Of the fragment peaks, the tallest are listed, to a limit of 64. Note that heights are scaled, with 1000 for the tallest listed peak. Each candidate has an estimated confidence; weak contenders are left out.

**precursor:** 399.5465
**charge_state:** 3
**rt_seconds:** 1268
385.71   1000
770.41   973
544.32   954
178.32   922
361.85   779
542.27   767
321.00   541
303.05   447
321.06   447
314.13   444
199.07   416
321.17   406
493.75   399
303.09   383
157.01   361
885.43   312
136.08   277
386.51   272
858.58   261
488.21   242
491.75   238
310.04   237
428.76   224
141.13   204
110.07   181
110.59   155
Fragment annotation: 314.13 (int. PTD), 361.85 (y10+++), 385.71 (y7++), 493.75 (y9++), 542.27 (y10++), 544.32 (y5+), 770.41 (y7+)
Matches: {"LPTDPESGRPK": "high, 99%"}
Molecular formula: C51H85N15O18
Bonds covered: 4 of 10
Precursor neutral mass: 1195.618 Da

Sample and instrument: The study's record names Yarrowia lipolytica and Rhodotorula toruloides. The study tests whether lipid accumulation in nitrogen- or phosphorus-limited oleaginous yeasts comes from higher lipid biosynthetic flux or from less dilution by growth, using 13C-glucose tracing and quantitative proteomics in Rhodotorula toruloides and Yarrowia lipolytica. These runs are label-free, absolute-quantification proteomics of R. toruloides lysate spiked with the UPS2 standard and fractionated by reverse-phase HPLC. The digesting enzyme was trypsin. The peptide ions were fragmented by HCD.